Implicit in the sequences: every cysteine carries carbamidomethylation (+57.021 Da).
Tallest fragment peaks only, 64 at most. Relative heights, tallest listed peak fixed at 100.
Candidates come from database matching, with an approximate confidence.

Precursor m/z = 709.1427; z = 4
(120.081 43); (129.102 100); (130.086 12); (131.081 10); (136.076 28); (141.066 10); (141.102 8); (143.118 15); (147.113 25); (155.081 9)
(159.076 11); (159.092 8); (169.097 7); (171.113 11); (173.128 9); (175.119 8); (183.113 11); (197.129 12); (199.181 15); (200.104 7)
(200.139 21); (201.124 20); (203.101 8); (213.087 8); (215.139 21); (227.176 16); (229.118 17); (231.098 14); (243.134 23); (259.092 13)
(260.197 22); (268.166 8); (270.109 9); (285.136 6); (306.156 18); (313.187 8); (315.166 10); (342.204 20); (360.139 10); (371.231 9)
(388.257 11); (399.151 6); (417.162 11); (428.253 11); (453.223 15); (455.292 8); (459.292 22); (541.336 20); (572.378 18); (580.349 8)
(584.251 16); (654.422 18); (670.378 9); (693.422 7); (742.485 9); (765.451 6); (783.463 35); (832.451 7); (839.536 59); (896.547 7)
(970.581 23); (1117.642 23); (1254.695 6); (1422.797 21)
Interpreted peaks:
y1 +K: 147.113
y2 +L: 260.197
y3 +Q: 388.257
y4 +A: 459.292
y5 +L: 572.378
y7 +GI: 742.485
y8 +P: 839.536
y9 +M: 970.581
y10 +F: 1117.642
y11 +H: 1254.695
y13 +PA: 1422.797
b2 +AK: 200.139
b3 +D: 315.166
b4 +L: 428.253
b5 +L: 541.336
b6 +L: 654.422
b7 +E: 783.463
b8 +I: 896.547
y1-H2O: 129.102
y1-NH3: 130.086
y3-NH3: 371.231
b2-NH3: 183.113
b7-H2O: 765.451
int. GT-CO: 131.081
int. GT-H2O: 141.066
int. PA-CO: 141.102
int. IG-CO: 143.118
int. PG: 155.081
int. GT: 159.076
int. PA: 169.097
int. IG: 171.113
int. VP: 197.129
int. LL-CO: 199.181
int. AQ: 200.104
int. DL-CO: 201.124
int. TE-CO: 203.101
int. TE-H2O: 213.087
int. LE-CO: 215.139
int. LL: 227.176
int. DL: 229.118
int. TE: 231.098
int. LE: 243.134
int. EE: 259.092
int. VPA: 268.166
int. HF: 285.136
int. PAH: 306.156
int. LAQ: 313.187
int. DLL: 342.204
int. TEE: 360.139
int. GTEE: 417.162
int. PAHF: 453.223
int. PGILAQ: 580.349
imm(F): 120.081
Proposed sequence: AKDLLLEIGTEEVPAHFMPGILAQLK - confident
Molecular formula: C130H213N31O37S | Calculated mass: 2832.5459 Da | Cleavages seen: 18 of 25 | Measured neutral mass: 2832.542 Da | Stretches of unproven order: A1-K2, G9-V13, P14-A15, G20-I21

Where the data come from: For digestion, trypsin was used. Spectra were recorded on Q Exactive HF using HCD fragmentation.